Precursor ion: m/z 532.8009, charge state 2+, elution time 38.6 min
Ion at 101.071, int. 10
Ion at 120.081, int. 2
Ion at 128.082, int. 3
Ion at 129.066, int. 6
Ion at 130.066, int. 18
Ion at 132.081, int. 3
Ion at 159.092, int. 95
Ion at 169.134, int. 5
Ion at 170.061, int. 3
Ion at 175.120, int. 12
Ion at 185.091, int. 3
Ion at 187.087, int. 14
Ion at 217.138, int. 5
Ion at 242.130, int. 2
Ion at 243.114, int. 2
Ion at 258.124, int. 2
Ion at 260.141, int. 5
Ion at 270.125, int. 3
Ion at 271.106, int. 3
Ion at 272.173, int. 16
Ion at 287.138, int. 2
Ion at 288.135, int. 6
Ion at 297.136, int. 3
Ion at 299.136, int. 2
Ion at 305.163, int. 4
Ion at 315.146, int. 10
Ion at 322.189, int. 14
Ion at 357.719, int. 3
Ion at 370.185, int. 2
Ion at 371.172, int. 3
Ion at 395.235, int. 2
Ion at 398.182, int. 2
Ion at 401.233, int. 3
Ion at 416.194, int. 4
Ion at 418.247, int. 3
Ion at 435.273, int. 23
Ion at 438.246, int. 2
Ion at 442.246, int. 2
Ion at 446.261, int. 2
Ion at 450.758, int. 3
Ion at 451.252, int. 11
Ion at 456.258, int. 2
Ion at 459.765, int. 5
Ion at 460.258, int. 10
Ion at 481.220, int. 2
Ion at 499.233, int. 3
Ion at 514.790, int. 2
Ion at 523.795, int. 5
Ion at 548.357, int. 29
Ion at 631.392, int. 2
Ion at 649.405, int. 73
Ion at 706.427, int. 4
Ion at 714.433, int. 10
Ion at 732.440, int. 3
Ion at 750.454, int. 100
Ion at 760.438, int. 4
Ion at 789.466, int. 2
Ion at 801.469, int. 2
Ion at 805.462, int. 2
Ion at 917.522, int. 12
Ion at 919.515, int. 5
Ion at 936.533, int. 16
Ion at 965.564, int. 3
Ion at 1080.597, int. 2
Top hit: GAWTTILFR (high)
Elemental formula: C51H77N13O12
Calculated monoisotopic mass: 1063.5815 Da
Precursor mass error: +5.4 ppm
Matched intensity: 74%
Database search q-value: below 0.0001
Precursor neutral mass: 1063.587 Da
Residues whose order the peaks leave open: G1-A2
Marked peaks:
Ion at 101.071, int. 10 = a2
Ion at 120.081, int. 2 = imm F
Ion at 128.082, int. 3 = unknown
Ion at 129.066, int. 6 = b2
Ion at 130.066, int. 18 = unknown
Ion at 132.081, int. 3 = unknown
Ion at 159.092, int. 95 = imm W
Ion at 169.134, int. 5 = unknown
Ion at 170.061, int. 3 = unknown
Ion at 175.120, int. 12 = y1
Ion at 185.091, int. 3 = unknown
Ion at 187.087, int. 14 = unknown
Ion at 217.138, int. 5 = unknown
Ion at 242.130, int. 2 = unknown
Ion at 243.114, int. 2 = unknown
Ion at 258.124, int. 2 = internal-AW
Ion at 260.141, int. 5 = internal-WT-CO
Ion at 270.125, int. 3 = internal-WT-H2O
Ion at 271.106, int. 3 = unknown
Ion at 272.173, int. 16 = unknown
Ion at 287.138, int. 2 = unknown
Ion at 288.135, int. 6 = internal-WT
Ion at 297.136, int. 3 = b3-H2O
Ion at 299.136, int. 2 = unknown
Ion at 305.163, int. 4 = y2-NH3
Ion at 315.146, int. 10 = b3
Ion at 322.189, int. 14 = y2
Ion at 357.719, int. 3 = unknown
Ion at 370.185, int. 2 = unknown
Ion at 371.172, int. 3 = unknown
Ion at 395.235, int. 2 = unknown
Ion at 398.182, int. 2 = b4-H2O
Ion at 401.233, int. 3 = unknown
Ion at 416.194, int. 4 = b4
Ion at 418.247, int. 3 = y3-NH3
Ion at 435.273, int. 23 = y3
Ion at 438.246, int. 2 = unknown
Ion at 442.246, int. 2 = unknown
Ion at 446.261, int. 2 = unknown
Ion at 450.758, int. 3 = unknown
Ion at 451.252, int. 11 = unknown
Ion at 456.258, int. 2 = unknown
Ion at 459.765, int. 5 = y7-H2O²⁺
Ion at 460.258, int. 10 = y7-NH3²⁺
Ion at 481.220, int. 2 = unknown
Ion at 499.233, int. 3 = b5-H2O
Ion at 514.790, int. 2 = unknown
Ion at 523.795, int. 5 = parent-H2O²⁺
Ion at 548.357, int. 29 = y4
Ion at 631.392, int. 2 = y5-H2O
Ion at 649.405, int. 73 = y5
Ion at 706.427, int. 4 = unknown
Ion at 714.433, int. 10 = unknown
Ion at 732.440, int. 3 = y6-H2O
Ion at 750.454, int. 100 = y6
Ion at 760.438, int. 4 = unknown
Ion at 789.466, int. 2 = unknown
Ion at 801.469, int. 2 = unknown
Ion at 805.462, int. 2 = unknown
Ion at 917.522, int. 12 = unknown
Ion at 919.515, int. 5 = y7-NH3
Ion at 936.533, int. 16 = y7
Ion at 965.564, int. 3 = unknown
Ion at 1080.597, int. 2 = unknown

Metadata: Species in the dataset: Nitratidesulfovibrio vulgaris str. Hildenborough and Methanococcus maripaludis S2. Sample conditions: material: whole cells; medium: CCMA medium, anaerobic, 37 °C; time: stationary phase. Digestion enzyme: trypsin. The instrument in this experiment was Orbitrap Exploris 480; ions were fragmented by HCD.